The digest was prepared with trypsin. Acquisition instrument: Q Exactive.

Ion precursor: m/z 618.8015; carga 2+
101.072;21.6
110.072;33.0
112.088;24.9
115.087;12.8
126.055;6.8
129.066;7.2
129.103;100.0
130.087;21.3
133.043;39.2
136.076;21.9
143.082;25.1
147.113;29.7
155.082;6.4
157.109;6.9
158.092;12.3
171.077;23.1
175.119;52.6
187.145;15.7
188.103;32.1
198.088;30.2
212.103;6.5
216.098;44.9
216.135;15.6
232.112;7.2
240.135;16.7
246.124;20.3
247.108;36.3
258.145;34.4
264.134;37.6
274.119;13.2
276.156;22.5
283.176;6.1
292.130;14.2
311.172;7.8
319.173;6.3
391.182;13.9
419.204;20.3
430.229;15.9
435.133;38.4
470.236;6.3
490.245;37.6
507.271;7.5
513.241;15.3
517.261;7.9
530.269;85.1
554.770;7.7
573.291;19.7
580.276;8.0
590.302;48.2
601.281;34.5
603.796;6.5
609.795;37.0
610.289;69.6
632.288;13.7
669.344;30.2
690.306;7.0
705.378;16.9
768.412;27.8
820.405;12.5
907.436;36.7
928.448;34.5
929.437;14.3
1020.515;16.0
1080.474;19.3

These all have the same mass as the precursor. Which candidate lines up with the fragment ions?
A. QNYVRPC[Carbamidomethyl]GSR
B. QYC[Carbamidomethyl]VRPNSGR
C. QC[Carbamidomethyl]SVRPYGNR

Best fit: B
b and y ion matches: 3 for A, 5 for B and 2 for C.

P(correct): 99%
Marked peaks:
y1 175.119
y3 319.173
y5 530.269
y9²⁺ 554.770
b2 292.130
y1-H2O 157.109
y1-NH3 158.092
y5-NH3 513.241
y6-NH3 669.344
y7-NH3 768.412
y8-NH3 928.448
b2-H2O 274.119
b3-NH3 435.133
b5-NH3 690.306
a1 101.072
a2 264.134
parent-H2O²⁺ 609.795
parent-NH3²⁺ 610.289
immonium R-NH3 112.088
immonium C(cam) 133.043
immonium Y 136.076